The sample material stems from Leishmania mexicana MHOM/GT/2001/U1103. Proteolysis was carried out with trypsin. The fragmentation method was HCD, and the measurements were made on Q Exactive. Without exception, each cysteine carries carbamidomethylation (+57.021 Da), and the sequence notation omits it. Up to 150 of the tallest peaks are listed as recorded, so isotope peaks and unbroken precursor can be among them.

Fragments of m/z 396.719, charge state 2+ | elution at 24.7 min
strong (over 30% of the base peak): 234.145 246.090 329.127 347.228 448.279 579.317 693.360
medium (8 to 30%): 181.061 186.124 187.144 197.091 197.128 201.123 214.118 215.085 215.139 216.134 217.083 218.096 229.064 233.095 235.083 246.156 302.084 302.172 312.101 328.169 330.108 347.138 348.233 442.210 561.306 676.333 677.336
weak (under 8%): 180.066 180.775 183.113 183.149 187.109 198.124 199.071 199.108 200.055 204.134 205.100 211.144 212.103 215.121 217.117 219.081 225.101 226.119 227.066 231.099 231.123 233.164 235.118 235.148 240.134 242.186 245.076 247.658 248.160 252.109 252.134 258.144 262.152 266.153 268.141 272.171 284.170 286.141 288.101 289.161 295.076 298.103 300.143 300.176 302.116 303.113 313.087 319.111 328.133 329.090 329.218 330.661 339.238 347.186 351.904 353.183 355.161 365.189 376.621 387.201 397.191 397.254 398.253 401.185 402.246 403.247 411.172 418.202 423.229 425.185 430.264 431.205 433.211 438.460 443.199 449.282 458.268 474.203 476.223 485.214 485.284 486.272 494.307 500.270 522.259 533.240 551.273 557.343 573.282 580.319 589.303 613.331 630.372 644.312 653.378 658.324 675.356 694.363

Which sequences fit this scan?
VNMTLSK - 99%

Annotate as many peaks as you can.
234.145 y2
347.228 y3
448.279 y4
579.317 y5
693.360 y6
347.186 y6++
214.118 b2
216.134 y2-H2O
217.117 y2-NH3
329.218 y3-H2O
430.264 y4-H2O
561.306 y5-H2O
675.356 y6-H2O
676.333 y6-NH3
197.091 b2-NH3
328.133 b3-NH3
186.124 a2
183.113 internal LS-H2O
187.144 internal TL-CO
197.128 internal TL-H2O
201.123 internal LS
205.100 internal MT-CO
215.085 internal MT-H2O
215.139 internal TL
218.096 internal NM-CO
233.095 internal MT
246.090 internal NM
302.172 internal TLS
329.127 internal NMT-H2O
347.138 internal NMT
433.211 internal MTLS
215.121 b2 13C
235.148 y2 13C
348.233 y3 13C
449.282 y4 13C
580.319 y5 13C
677.336 y6-NH3 13C
694.363 y6 13C

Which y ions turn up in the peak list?
y2, y3, y4, y5 and y6.

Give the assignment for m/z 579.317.
The peak at m/z 579.317 comes from y5, that is, the last 5 residues (MTLSK), charge 1+.

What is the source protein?
Small ribosomal subunit protein uS4 (LMXM_07_0680, E9AL81), residues 44 to 50 (not unique: other genes encoding it, 1).